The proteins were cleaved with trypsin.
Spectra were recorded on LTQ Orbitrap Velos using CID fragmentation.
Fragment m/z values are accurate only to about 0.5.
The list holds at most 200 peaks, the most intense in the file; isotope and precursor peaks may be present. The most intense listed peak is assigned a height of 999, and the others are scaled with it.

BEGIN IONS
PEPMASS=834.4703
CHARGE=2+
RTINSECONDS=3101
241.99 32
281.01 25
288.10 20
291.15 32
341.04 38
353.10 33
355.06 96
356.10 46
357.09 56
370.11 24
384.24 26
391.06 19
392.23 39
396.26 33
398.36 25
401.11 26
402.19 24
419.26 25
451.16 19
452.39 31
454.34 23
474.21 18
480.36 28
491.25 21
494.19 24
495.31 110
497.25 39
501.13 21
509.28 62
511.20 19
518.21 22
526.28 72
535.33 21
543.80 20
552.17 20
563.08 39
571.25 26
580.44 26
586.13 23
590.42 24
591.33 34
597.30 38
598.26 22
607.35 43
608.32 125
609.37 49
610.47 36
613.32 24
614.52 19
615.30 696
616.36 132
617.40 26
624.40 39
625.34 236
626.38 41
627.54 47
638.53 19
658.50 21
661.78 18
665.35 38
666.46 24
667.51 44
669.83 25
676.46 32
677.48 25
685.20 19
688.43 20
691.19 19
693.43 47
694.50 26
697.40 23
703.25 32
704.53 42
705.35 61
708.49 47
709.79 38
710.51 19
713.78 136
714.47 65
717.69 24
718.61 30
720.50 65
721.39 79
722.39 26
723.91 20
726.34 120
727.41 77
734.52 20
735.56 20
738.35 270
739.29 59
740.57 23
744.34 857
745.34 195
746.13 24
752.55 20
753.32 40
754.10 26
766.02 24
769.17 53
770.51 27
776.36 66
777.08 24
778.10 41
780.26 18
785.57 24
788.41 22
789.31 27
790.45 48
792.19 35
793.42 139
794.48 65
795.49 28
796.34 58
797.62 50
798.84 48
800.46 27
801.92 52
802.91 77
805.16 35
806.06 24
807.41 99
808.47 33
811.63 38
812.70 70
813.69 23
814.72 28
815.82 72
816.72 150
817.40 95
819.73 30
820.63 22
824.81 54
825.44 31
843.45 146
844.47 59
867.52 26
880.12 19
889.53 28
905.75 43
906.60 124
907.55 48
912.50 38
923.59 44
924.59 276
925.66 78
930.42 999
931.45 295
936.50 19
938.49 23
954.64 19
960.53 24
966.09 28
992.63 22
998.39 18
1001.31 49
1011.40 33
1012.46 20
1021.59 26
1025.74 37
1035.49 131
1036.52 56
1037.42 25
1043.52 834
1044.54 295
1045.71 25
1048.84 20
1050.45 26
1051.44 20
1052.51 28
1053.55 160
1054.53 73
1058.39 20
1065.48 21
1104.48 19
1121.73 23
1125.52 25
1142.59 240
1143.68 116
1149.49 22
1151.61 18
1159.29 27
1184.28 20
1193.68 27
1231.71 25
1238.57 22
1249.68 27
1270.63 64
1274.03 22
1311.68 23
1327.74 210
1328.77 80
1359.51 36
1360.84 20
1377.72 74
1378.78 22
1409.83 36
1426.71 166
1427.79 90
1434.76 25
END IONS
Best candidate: IQVGQVLSVEPVQGSK
Assignment confidence: secure, 99%
Other contenders: none close
PTMs: none | Calculated mass: 1666.9254 Da | Error: +0.4 ppm | Explained intensity: 60% | Bond coverage: 13 of 15 | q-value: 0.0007 | Measured neutral mass: 1666.926 Da | Residues the ladder does not order: I1-Q2, S15-K16
Peak annotations: 291.15 (y3), 419.26 (y4), 509.28 (b5-NH3), 518.21 (y5), 526.28 (b5), 607.35 (b6-H2O), 608.32 (b6-NH3), 609.37 (b6-NH3 isotope), 615.30 (y6), 616.36 (y6 isotope), 625.34 (b6), 626.38 (b6 isotope), 713.78 (y14++), 721.39 (b7-NH3), 722.39 (b7-NH3 isotope), 726.34 (y7-H2O), 738.35 (b7), 739.29 (b7 isotope), 744.34 (y7), 745.34 (y7 isotope), 807.41 (b8-H2O), 843.45 (y8), 844.47 (y8 isotope), 906.60 (b9-H2O), 924.59 (b9), 925.66 (b9 isotope), 930.42 (y9), 931.45 (y9 isotope), 1035.49 (b10-H2O), 1043.52 (y10), 1044.54 (y10 isotope), 1053.55 (b10), 1054.53 (b10 isotope), 1142.59 (y11), 1143.68 (y11 isotope), 1231.71 (b12-H2O), 1249.68 (b12), 1270.63 (y12), 1327.74 (y13), 1328.77 (y13 isotope), 1377.72 (b13), 1378.78 (b13 isotope), 1426.71 (y14), 1427.79 (y14 isotope), 1434.76 (b14)